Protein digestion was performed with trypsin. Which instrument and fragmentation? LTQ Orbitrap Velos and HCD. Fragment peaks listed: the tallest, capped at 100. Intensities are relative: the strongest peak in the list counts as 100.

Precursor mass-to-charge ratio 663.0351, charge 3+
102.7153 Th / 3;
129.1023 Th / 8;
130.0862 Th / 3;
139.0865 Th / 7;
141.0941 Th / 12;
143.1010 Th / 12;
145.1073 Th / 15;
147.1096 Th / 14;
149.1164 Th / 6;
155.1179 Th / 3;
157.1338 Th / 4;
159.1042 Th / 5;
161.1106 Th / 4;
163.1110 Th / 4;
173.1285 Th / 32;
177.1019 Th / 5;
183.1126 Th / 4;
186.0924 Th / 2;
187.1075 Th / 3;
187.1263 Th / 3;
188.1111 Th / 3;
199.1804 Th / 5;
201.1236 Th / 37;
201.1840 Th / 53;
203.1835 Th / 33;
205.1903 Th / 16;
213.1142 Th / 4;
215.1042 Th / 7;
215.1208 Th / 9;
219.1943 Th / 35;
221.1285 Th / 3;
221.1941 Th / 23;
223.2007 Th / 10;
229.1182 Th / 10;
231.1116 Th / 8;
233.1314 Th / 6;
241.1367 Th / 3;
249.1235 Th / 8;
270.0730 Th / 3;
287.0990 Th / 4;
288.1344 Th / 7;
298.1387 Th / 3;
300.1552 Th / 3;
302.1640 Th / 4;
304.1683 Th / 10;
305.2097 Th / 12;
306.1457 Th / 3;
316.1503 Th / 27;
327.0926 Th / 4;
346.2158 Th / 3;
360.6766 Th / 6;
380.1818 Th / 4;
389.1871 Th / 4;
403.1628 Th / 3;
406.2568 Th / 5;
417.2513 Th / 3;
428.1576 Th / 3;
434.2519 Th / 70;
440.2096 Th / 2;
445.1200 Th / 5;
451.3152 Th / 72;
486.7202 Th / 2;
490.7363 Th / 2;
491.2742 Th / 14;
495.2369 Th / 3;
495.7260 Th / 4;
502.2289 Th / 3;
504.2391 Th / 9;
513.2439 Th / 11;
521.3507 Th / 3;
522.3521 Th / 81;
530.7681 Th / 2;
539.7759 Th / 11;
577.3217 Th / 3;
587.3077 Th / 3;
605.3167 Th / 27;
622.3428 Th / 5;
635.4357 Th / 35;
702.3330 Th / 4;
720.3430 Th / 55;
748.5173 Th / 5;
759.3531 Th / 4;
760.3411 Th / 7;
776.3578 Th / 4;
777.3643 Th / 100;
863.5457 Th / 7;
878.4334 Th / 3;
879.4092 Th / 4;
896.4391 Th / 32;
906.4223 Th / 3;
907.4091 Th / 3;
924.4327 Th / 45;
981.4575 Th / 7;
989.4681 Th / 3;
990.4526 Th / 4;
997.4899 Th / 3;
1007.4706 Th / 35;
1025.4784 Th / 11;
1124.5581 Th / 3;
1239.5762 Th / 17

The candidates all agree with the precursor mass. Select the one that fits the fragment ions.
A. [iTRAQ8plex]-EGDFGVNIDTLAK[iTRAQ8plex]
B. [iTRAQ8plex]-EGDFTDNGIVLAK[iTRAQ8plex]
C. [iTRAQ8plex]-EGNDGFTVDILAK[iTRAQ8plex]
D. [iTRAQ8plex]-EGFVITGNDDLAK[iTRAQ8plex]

[iTRAQ8plex]-EGNDGFTVDILAK[iTRAQ8plex], option C.

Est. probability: 99%
Labelled peaks: y1 at 451.3152, y2 at 522.3521, y3 at 635.4357, y4 at 748.5173, y5 at 863.5457, b1 at 434.2519, b2 at 491.2742, b3 at 605.3167, b4 at 720.3430, b5 at 777.3643, b6 at 924.4327, b7 at 1025.4784, b9 at 1239.5762, b3-18 at 587.3077, b4-18 at 702.3330, b5-18 at 759.3531, b5-17 at 760.3411, b6-18 at 906.4223, b6-17 at 907.4091, b7-18 at 1007.4706, a1 at 406.2568, a3 at 577.3217, a6 at 896.4391, a7 at 997.4899, internal TV-28 at 173.1285, internal TV-18 at 183.1126, internal VD-28 at 187.1075, internal TV at 201.1236, internal VD at 215.1042, internal FT-28 at 221.1285, internal DI at 229.1182, internal FT-18 at 231.1116, internal FT at 249.1235, internal GND at 287.0990, internal GFT-18 at 288.1344, internal TVD-18 at 298.1387, internal GFT at 306.1457, internal TVD at 316.1503, cleaved tag at 305.2097